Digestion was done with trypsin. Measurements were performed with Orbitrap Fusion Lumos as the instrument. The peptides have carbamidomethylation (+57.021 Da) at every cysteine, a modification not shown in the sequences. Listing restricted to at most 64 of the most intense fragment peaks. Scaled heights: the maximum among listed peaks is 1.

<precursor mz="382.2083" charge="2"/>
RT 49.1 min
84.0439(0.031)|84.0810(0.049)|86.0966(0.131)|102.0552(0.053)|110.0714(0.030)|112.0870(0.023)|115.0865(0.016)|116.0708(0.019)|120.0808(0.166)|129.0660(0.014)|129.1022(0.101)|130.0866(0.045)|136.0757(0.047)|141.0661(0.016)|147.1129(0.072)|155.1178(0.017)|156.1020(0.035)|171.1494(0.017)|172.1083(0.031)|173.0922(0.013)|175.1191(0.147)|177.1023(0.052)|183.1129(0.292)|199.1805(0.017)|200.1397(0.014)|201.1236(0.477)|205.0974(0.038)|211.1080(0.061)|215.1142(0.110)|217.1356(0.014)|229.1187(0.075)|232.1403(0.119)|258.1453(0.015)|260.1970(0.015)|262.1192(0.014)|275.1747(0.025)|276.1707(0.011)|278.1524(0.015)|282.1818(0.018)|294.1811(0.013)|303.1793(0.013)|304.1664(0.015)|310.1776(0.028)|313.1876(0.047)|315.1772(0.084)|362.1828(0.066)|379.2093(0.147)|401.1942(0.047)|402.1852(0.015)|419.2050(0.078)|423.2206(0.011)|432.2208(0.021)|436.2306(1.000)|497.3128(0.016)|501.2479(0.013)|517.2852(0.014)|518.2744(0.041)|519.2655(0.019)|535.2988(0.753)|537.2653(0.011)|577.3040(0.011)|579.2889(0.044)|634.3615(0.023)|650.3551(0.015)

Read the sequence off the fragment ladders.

The precursor at m/z 382.2083 with charge 2+ has a neutral mass of 762.402 Da.

y ions, from the C-terminus, starting at water plus a proton (19.018):
y1 175.1191: +156.1013 = R
y2 232.1403: +57.0212 = G
y3 379.2093: +147.0690 = F
y4 436.2306: +57.0213 = G
y5 535.2988: +99.0682 = V
y6 634.3615: +99.0627 = V
Mass difference, last y ion to MH+: 129.05 = E

We match the spectrum to EVVGFGR, calculated mass 762.402 Da.

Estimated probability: 0.99
Marked peaks: y1 175.12, y2 232.14, y3 379.21, y4 436.23, y5 535.30, y6 634.36, b2 229.12, y2-NH3 215.11, y3-NH3 362.18, y4-NH3 419.21, y5-NH3 518.27, b2-H2O 211.11, b3-H2O 310.18, a1 102.06, a2 201.12, int(GF-CO) 177.10, int(GF) 205.10, int(GFG) 262.12, int(VGF) 304.17, Imm-E-H2O 84.04, Imm-R-NH3 112.09, Imm-F 120.08